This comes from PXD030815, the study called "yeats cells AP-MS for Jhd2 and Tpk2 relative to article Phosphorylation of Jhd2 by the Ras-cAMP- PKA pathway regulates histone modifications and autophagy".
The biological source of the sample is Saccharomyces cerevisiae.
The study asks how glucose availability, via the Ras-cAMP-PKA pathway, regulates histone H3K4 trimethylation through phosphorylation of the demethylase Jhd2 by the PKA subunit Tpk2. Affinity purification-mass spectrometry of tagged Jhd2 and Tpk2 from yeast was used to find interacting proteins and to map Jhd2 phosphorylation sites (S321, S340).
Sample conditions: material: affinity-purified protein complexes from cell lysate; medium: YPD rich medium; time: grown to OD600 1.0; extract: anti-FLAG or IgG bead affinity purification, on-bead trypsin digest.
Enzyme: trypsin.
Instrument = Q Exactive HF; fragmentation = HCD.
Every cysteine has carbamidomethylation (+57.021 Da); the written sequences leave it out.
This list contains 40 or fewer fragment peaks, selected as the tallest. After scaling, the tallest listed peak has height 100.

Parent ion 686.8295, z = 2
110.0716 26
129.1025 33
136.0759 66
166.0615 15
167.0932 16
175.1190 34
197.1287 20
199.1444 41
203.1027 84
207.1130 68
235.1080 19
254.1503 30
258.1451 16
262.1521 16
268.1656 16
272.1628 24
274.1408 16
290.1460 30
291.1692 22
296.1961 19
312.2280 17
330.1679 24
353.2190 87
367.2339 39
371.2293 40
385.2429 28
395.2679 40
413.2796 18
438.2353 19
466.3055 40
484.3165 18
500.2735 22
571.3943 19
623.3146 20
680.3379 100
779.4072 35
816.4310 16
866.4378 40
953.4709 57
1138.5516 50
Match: AYGGASSVGGGAFSGK (0.99)
Mods: none; Calculated mass: 1371.6419 Da; Bond coverage: 8 of 15; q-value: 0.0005; Precursor neutral mass: 1371.644 Da; Termini: one end was not made by the enzyme
Peak identities:
* 291.1692 = y3
* 438.2353 = y4
* 623.3146 = y7
* 680.3379 = y8
* 779.4072 = y9
* 866.4378 = y10
* 953.4709 = y11
* 1138.5516 = y14
* 235.1080 = b2
* 129.1025 = y1-H2O
* 274.1408 = y3-NH3
* 207.1130 = a2
* 136.0759 = Y immonium